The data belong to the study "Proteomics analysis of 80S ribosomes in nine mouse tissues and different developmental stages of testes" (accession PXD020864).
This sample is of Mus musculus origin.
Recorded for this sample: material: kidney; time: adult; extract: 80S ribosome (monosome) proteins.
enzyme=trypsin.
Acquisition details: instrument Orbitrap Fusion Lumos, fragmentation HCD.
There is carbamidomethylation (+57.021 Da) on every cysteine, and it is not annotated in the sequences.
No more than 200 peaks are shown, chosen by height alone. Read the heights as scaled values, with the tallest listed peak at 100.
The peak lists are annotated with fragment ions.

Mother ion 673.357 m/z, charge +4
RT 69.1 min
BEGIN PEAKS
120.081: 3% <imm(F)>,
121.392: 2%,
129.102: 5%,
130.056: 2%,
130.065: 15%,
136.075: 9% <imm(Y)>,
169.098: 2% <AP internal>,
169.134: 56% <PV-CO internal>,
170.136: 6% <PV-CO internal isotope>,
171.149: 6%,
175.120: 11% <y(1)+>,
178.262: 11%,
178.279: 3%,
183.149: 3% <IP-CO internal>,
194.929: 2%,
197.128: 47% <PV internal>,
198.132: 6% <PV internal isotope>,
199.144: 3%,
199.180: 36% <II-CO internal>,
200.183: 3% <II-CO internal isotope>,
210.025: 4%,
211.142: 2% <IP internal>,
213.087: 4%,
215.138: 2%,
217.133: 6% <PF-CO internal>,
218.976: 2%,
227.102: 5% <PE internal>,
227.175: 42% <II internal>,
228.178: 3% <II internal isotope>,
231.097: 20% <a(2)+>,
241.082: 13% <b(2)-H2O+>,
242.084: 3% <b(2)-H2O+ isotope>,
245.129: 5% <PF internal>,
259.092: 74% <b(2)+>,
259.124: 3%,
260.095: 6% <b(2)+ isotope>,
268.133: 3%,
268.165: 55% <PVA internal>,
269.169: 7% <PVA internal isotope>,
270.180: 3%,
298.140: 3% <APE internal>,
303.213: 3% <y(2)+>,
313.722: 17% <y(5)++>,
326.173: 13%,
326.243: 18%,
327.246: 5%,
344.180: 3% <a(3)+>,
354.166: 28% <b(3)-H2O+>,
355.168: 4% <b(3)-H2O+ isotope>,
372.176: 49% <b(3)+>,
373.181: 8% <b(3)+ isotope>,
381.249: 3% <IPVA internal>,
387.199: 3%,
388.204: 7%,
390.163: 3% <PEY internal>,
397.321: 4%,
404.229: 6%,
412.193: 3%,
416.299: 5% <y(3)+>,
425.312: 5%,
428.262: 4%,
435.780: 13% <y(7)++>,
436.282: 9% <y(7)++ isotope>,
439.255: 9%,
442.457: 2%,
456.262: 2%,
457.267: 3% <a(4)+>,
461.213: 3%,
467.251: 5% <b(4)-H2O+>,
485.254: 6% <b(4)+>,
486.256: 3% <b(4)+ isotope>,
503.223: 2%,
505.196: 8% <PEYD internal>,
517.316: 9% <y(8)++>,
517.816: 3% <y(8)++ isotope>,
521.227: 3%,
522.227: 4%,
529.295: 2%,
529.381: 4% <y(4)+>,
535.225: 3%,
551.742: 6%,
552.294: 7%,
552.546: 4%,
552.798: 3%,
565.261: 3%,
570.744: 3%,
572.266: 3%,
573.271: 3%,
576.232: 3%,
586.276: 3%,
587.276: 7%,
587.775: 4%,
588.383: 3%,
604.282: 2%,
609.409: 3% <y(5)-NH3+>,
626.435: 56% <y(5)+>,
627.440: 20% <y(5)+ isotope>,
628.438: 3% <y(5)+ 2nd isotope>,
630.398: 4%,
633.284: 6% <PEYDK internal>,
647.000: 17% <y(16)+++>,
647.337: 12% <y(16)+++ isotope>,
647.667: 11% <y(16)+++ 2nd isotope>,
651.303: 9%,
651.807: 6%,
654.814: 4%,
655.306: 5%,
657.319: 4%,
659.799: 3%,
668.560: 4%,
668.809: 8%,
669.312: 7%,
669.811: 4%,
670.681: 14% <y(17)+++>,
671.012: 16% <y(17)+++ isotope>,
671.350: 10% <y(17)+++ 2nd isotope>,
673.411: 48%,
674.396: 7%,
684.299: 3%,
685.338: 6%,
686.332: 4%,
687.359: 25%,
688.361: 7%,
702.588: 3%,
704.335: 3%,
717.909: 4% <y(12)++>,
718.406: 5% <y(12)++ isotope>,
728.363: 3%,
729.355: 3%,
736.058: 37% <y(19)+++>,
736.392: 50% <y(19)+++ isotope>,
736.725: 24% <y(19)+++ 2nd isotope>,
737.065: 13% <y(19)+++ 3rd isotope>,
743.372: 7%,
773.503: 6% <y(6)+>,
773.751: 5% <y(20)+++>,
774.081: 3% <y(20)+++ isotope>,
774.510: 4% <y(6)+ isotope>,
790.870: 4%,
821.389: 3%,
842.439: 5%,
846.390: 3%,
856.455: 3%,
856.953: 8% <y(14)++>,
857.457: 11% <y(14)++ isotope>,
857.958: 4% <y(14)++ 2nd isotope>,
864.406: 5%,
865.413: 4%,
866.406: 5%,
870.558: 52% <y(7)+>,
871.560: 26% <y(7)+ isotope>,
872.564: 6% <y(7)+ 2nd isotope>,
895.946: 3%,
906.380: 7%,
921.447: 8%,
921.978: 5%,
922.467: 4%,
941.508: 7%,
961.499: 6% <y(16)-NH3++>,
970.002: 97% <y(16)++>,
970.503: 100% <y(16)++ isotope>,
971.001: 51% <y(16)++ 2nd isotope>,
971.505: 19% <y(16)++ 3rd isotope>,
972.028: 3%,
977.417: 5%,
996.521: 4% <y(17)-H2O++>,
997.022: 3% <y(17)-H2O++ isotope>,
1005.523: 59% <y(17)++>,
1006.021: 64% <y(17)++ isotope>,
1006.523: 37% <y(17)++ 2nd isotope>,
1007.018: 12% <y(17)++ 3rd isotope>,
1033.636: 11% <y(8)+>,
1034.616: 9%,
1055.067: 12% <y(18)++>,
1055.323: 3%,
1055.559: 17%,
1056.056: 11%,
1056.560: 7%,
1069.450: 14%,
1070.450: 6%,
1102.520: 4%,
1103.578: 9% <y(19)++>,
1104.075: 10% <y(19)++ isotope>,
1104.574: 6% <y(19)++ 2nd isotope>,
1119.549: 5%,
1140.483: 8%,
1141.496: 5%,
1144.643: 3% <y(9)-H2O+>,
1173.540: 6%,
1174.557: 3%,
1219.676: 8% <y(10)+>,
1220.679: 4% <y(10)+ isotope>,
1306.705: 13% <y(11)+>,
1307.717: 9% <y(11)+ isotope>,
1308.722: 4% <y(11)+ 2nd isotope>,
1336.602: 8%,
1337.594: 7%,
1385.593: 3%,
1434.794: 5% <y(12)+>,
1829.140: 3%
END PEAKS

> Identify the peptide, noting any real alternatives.
EEIIPVAPEYDKSGEYPFPLIKR
Match confidence: near certain, 99%

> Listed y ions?
y1, y2, y3, y4, y5, y6, y7, y8, y10, y11, y12, y14, y16, y17, y18, y19 and y20.

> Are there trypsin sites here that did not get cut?
2 found, after K12 and K22.

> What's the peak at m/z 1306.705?
m/z 1306.705: y(11)+, the last 11 residues (SGEYPFPLIKR), charge 1+.

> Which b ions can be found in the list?
b2, b3 and b4.